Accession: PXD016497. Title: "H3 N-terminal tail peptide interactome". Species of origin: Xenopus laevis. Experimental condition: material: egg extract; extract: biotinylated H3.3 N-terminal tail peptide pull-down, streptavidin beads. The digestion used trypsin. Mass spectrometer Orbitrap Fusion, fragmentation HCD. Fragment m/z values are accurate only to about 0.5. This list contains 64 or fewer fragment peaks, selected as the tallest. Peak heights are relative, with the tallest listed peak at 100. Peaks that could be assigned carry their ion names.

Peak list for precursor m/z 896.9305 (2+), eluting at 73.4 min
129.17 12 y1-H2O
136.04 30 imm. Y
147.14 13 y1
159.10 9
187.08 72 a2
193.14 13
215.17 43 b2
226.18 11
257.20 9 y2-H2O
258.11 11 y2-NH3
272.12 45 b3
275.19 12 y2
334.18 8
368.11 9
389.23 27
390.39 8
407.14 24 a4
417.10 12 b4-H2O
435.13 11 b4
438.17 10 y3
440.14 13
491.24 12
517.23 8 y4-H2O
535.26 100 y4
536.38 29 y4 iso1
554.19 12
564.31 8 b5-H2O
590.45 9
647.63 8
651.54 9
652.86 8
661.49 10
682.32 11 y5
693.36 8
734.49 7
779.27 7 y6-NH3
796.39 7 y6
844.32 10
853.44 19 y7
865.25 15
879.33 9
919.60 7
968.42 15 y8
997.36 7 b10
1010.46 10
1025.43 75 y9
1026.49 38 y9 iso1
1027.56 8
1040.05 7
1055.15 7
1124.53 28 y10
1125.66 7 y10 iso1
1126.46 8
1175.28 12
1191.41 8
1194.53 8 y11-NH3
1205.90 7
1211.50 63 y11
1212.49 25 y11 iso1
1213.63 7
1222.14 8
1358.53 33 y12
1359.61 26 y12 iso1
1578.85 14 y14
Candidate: TLGYFSVGDGNFPYQK, 0.99
Modified residues: none
Elemental formula: C84H117N19O25
Precursor error: -0.2 ppm
Matched intensity: 73%
Bonds covered: 14 of 15
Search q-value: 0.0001
Precursor neutral mass: 1791.846 Da